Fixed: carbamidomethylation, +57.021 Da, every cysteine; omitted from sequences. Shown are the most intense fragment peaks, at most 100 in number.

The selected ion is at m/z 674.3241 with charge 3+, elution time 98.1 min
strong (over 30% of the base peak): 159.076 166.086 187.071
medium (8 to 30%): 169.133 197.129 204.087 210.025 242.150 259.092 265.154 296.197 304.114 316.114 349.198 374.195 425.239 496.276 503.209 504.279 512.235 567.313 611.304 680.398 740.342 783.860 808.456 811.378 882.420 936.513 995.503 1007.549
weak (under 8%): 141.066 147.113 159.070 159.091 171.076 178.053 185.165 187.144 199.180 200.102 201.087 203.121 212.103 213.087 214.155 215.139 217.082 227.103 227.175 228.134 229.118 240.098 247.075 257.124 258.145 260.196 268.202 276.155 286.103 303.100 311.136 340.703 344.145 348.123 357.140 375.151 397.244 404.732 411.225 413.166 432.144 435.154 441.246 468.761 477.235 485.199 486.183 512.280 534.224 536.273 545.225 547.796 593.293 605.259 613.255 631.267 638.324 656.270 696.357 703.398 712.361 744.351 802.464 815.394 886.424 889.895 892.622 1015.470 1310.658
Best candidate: DAEPVVEAALQQASTDMVF
Probability: 99%
Mods: none | Theoretical neutral mass: 2019.9459 Da | Precursor error: +2.2 ppm | Bond coverage: 11 of 18 | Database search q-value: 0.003 | Protein: Thioredoxin domain-containing protein 17 (PLOB_00017695, A0ABN8NI84) | Measured neutral mass: 2019.950 Da
Fragment matches:
| m/z | ion |
|---|---|
| 159.076 | a2 |
| 166.086 | y1 |
| 187.071 | b2 |
| 265.154 | y2 |
| 286.103 | internal STD-H2O |
| 296.197 | internal PVV |
| 304.114 | internal STD |
| 316.114 | b3 |
| 348.123 | internal TDM |
| 375.151 | internal ASTD |
| 413.166 | b4 |
| 425.239 | internal EPVV |
| 435.154 | internal STDM |
| 441.246 | internal ALQQ |
| 496.276 | internal PVVEA |
| 512.235 | b5 |
| 567.313 | internal PVVEAA |
| 593.293 | b6-H2O |
| 611.304 | b6 |
| 740.342 | b7 |
| 811.378 | b8 |
| 882.420 | b9 |
| 995.503 | b10 |

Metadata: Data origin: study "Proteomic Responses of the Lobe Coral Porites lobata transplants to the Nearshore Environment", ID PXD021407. Sample: Porites lobata. Sample details: material: coral fragment; extract: host S9 post-mitochondrial protein fraction, tryptic digest. Proteins were cut into peptides with trypsin. MS instrument: Q Exactive | fragmentation: HCD.